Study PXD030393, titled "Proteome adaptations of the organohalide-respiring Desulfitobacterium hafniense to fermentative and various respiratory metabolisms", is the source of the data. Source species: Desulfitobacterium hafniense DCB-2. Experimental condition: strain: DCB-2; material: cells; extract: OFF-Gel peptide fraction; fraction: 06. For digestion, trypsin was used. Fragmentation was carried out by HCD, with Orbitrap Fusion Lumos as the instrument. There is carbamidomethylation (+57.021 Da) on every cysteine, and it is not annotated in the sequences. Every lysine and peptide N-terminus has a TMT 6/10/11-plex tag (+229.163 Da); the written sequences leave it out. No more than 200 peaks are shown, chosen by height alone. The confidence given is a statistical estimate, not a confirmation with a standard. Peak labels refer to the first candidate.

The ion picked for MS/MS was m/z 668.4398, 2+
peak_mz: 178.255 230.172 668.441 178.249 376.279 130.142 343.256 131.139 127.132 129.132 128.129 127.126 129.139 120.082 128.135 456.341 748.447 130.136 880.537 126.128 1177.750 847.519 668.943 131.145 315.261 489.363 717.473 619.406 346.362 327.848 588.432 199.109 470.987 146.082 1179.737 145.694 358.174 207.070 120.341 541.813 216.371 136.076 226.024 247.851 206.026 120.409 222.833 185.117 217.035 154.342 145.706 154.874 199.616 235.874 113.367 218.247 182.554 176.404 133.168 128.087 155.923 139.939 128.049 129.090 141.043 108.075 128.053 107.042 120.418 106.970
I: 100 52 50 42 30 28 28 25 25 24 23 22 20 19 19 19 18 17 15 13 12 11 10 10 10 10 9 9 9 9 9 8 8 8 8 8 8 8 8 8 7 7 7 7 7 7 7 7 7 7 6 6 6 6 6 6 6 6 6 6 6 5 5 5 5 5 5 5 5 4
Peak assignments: 126.128 -> reporter, 127.126 -> reporter, 127.132 -> reporter, 128.129 -> reporter, 128.135 -> reporter, 129.132 -> reporter, 129.139 -> reporter, 130.136 -> reporter, 130.142 -> reporter, 131.139 -> reporter, 131.145 -> reporter, 136.076 -> Imm-Y, 230.172 -> tag ion, 315.261 -> a1, 343.256 -> b1, 376.279 -> y1, 456.341 -> b2, 489.363 -> y2, 588.432 -> y3, 619.406 -> b3, 668.441 -> prec++, 668.943 -> prec++ isotope, 717.473 -> y4, 748.447 -> b4, 847.519 -> b5, 880.537 -> y5
Sequences that fit:
#1 LLYEVLK	99%
PTMs: only the fixed ones
Intensity explained: 54%
Cleavages seen: 6 of 6
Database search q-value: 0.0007
Organism: Desulfitobacterium hafniense
Specificity: one end was not made by the enzyme
Stretches of unproven order: none